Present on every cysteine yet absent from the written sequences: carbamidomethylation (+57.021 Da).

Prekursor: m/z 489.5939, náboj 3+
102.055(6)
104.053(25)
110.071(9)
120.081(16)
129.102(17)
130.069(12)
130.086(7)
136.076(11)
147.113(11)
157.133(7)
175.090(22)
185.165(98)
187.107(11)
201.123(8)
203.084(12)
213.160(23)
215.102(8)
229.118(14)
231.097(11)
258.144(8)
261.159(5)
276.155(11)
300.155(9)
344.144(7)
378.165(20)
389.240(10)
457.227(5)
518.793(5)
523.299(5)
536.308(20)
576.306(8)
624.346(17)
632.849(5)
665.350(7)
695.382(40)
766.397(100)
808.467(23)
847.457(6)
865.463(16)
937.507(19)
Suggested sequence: unassigned
Measured neutral mass: 1465.760 Da

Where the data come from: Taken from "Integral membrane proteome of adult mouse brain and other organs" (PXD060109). Material from Mus musculus was analysed. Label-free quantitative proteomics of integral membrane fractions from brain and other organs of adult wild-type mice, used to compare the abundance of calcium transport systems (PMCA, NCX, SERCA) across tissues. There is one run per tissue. Sample details: genotype: wild type; material: bladder; extract: integral membrane fraction (carbonate-extracted); time: adult. Proteolysis was carried out with trypsin.